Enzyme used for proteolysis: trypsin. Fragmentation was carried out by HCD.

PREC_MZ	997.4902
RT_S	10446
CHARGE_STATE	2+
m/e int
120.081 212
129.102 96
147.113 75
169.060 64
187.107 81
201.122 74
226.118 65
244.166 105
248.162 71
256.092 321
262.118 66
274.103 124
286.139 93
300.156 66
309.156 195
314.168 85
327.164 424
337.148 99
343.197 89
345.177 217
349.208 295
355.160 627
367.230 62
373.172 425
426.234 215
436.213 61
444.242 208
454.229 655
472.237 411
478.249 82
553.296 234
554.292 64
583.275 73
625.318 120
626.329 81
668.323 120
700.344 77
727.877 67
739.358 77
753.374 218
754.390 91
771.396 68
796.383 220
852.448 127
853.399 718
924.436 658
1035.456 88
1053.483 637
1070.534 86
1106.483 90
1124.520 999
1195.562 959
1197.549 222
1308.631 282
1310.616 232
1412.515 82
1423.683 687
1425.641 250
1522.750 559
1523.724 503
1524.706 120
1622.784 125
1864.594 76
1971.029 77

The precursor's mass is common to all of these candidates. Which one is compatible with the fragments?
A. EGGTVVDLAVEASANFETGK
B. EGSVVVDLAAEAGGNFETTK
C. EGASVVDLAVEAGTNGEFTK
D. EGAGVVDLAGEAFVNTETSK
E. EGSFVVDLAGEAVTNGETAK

B, i.e. EGSVVVDLAAEAGGNFETTK.

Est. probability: 99%
Fragment matches: {"y1 +K": 147.113, "y2 +T": 248.162, "y3 +T": 349.208, "y4 +E": 478.249, "y5 +F": 625.318, "y6 +N": 739.358, "y7 +G": 796.383, "y8 +G": 853.399, "y9 +A": 924.436, "y10 +E": 1053.483, "y11 +A": 1124.520, "y12 +A": 1195.562, "y13 +L": 1308.631, "y14 +D": 1423.683, "y15 +V": 1522.750, "b3 +EGS": 274.103, "b4 +V": 373.172, "b5 +V": 472.237, "b11": 1070.534, "y1-H2O": 129.102, "y10-H2O": 1035.456, "y15-NH3++": 753.374, "b2-H2O": 169.060, "b3-H2O": 256.092, "b4-H2O": 355.160, "b5-H2O": 454.229, "b6-H2O": 553.296, "b7-H2O": 668.323, "b9-H2O": 852.448, "a4": 345.177, "a5": 444.242, "internal SV": 187.107, "internal NF": 262.118, "internal DLA": 300.156, "internal VVD": 314.168, "internal GSVV": 343.197, "immonium F": 120.081}